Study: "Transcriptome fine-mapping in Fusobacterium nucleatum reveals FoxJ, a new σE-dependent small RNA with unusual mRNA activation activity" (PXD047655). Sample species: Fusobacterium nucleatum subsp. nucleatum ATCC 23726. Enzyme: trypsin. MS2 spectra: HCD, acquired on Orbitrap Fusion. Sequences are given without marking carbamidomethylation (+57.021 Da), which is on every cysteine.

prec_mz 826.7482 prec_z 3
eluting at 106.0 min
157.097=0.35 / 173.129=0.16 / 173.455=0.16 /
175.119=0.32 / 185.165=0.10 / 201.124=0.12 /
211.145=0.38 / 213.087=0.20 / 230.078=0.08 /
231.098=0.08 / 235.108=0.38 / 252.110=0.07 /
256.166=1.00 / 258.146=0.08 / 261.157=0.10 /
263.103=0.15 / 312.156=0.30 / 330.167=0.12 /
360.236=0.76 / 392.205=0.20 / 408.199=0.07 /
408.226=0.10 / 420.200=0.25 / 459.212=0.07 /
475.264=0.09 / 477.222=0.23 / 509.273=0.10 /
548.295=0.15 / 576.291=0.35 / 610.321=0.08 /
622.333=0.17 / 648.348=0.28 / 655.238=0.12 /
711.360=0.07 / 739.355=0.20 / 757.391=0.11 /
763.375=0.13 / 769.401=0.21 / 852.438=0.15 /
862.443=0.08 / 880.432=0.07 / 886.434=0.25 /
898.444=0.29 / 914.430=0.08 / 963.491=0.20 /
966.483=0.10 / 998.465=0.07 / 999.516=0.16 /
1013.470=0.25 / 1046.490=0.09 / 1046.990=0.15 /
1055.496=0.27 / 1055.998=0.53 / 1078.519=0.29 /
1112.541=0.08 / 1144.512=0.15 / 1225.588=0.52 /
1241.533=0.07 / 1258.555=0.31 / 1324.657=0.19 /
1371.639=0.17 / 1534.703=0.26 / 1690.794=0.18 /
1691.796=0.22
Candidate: GVVLPAGGHGVYINMDEFFDGKR
Chance of being right: 99%
PTMs: none | Calculated monoisotopic mass: 2477.2162 Da | Mass error: +2.7 ppm | Bonds covered: 16 of 22 | Protein match: Beta-eliminating lyase (tnaA, D5RF17) | Residues: 417-439 | Precursor neutral mass: 2477.223 Da | Order taken from the database: G1-V2, P5-G8, G10-V11, G21-K22
Peaks accounted for: y1+ at 175.119 | y3+ at 360.236 | y4+ at 475.264 | y5+ at 622.333 | y6+ at 769.401 | y7+ at 898.444 | y8+ at 1013.470 | y9+ at 1144.512 | y10+ at 1258.555 | y11+ at 1371.639 | y12+ at 1534.703 | y14+ at 1690.794 | y15++ at 914.430 | y19++ at 1055.496 | b2+ at 157.097 | b3+ at 256.166 | y7-H2O+ at 880.432 | y10-NH3+ at 1241.533 | y18-NH3++ at 998.465 | y19-H2O++ at 1046.490 | y19-NH3++ at 1046.990 | LP internal at 211.145 | FD-CO internal at 235.108 | GGH internal at 252.110 | FD internal at 263.103 | PAGGH internal at 420.200 | PAGGHG internal at 477.222 | y19++ isotope at 1055.998 | y14+ isotope at 1691.796